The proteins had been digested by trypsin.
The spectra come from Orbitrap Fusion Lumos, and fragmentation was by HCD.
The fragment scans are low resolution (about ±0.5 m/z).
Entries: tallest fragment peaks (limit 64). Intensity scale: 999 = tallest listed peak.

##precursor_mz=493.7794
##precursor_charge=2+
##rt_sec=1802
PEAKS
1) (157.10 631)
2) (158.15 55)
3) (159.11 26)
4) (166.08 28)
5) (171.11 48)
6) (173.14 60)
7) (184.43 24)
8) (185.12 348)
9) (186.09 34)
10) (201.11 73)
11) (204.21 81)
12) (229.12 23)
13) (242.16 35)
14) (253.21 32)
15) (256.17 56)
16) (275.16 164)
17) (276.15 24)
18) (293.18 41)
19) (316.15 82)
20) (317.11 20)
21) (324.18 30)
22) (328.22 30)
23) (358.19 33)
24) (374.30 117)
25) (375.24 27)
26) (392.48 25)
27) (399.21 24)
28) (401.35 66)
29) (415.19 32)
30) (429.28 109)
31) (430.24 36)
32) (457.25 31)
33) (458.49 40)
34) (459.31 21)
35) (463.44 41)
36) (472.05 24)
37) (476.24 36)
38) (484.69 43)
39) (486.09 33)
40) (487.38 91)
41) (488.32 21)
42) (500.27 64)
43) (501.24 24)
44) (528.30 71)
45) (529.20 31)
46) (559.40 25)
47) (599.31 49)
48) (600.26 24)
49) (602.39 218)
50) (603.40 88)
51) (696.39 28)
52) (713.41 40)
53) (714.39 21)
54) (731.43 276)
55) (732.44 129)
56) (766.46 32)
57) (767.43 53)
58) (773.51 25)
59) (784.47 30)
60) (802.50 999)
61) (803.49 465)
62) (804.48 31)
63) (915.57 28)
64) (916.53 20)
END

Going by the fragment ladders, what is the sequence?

Taking the precursor at m/z 493.7794 with its charge of 2+, we get a neutral mass of 985.544 Da.

y series, C-terminal residue first, counted from water plus a proton (19.018):
y2 204.21: +185.19 = a gap that may be A + N, or G + K/Q (this step gives no order)
y3 275.16: +70.95 = A
y4 374.30: +99.14 = V
y5 487.38: +113.08 = L/I
y6 602.39: +115.01 = D
y7 731.43: +129.04 = E
y8 802.50: +71.07 = A
y9 915.57: +113.07 = L/I
Remaining mass between the last y ion and MH+: 70.98 = A

b series, reading in from the N-terminus, initial value a proton (1.007):
b2 185.12: +184.11 = a gap that may be A + L/I, or P + S (this step gives no order)
b3 256.17: +71.05 = A
b5 500.27: +244.10 = a gap that may be D + E, or F + P, or L/I + M, or M(+15.99) + P (this step gives no order)

Partial sequence: ALAEDLVA[185.19]. L = Leu or Ile.

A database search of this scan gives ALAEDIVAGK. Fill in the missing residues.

Gap 185.19 -> GK (185.116)
Calculated mass 985.544 Da; observed 985.544 Da.

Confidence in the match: very high, 99%
What each peak is:
- y8, 802.50
- a2, 157.10
- y8 13C, 803.49
- b2, 185.12
- y7, 731.43
- y6, 602.39
- y3, 275.16
- y7 13C, 732.44
- y4, 374.30
- y5, 487.38
- y6 13C, 603.40
- y2, 204.21
- b5, 500.27
- b3, 256.17
- y7-H2O, 713.41
- y8-H2O, 784.47
- y9, 915.57
- y4 13C, 375.24
- b5 13C, 501.24
- y5 13C, 488.32
- y9 13C, 916.53